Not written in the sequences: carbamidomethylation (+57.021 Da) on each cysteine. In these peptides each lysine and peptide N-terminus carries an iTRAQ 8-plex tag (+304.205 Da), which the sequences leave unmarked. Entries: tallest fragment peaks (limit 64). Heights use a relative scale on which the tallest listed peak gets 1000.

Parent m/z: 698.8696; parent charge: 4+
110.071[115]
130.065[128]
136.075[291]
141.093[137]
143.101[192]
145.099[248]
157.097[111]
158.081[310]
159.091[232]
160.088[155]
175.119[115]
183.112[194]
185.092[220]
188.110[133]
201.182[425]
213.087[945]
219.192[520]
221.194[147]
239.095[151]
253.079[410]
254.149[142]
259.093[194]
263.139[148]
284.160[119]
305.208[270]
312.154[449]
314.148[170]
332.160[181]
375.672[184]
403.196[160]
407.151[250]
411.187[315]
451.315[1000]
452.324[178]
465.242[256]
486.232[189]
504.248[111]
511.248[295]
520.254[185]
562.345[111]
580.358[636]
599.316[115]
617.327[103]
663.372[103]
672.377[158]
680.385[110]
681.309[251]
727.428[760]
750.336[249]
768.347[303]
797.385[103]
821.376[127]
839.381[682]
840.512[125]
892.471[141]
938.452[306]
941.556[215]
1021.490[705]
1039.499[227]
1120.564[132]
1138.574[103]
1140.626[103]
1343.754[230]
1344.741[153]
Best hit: CSESAVTVPDVPSFATLFEK
Estimated probability: 99%
Mass error: -2.5 ppm
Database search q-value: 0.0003
Ions assigned: 157.10 is internal PS-CO; 185.09 is internal PS; 213.09 is internal PD; 284.16 is internal VPS; 312.15 is internal VPD; 314.15 is internal PSF-H2O; 332.16 is internal PSF; 403.20 is internal PSFA; 451.32 is y1; 465.24 is b1; 562.35 is y2-H2O; 580.36 is y2; 617.33 is internal PSFATL; 663.37 is y9-H2O++; 672.38 is y9++; 681.31 is b3; 727.43 is y3; 750.34 is b4-H2O; 768.35 is b4; 821.38 is b5-H2O; 839.38 is b5; 840.51 is y4; 938.45 is b6; 941.56 is y5; 1021.49 is b7-H2O; 1039.50 is b7; 1120.56 is b8-H2O; 1138.57 is b8; 1343.75 is y9

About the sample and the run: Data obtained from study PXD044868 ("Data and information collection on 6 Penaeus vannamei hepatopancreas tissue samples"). Origin (species): Penaeus vannamei. Recorded for this sample: material: hepatopancreas; treatment: white spot syndrome virus infection; time: 12 h post infection. Digest: trypsin. What were the spectra measured on? Q Exactive HF.